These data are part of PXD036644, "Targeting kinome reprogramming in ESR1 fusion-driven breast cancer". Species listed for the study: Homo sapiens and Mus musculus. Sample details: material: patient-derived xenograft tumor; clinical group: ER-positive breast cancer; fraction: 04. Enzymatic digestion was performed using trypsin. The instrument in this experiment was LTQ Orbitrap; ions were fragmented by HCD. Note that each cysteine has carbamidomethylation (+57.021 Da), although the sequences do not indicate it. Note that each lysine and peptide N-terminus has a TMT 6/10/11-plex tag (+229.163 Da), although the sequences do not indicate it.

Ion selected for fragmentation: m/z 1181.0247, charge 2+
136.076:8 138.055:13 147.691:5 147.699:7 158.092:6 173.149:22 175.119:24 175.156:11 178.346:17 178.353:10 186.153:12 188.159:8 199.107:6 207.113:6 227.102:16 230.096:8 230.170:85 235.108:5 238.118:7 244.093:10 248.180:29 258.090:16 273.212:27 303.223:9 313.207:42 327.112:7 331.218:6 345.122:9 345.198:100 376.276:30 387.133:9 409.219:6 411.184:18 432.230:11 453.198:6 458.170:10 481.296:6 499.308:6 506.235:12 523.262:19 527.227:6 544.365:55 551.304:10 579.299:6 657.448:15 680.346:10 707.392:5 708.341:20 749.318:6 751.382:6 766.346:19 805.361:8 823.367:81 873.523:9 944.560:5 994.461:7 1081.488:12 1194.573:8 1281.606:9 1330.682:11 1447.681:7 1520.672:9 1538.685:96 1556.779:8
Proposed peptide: N[Deamidated]SFEDPCSLSVENENYAR
Match probability: 0.99
Modifications: deamidation on N1 | Cleavages seen: 13 of 17 | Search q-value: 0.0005 | Protein match: Mucin-5B (MUC5B, Q9HC84) | Protein positions: 602-619 | Species: Homo sapiens | Observed mass: 2360.035 Da
Matched peaks: [(136.076, "immonium Y"), (158.092, "y1-NH3"), (175.119, "y1"), (207.113, "internal SF-CO"), (230.096, "internal PC-CO"), (230.170, "tag ion"), (235.108, "internal SF"), (244.093, "internal EN"), (258.090, "internal PC"), (327.112, "internal PCS-H2O"), (345.122, "internal PCS"), (345.198, "b1"), (409.219, "y3"), (432.230, "b2"), (506.235, "y4-NH3"), (523.262, "y4"), (551.304, "a3"), (579.299, "b3"), (680.346, "a4"), (708.341, "b4"), (749.318, "y6-NH3"), (766.346, "y6"), (805.361, "b5-H2O"), (823.367, "b5"), (994.461, "y8"), (1081.488, "y9"), (1194.573, "y10"), (1281.606, "y11"), (1520.672, "y13-H2O"), (1538.685, "y13")]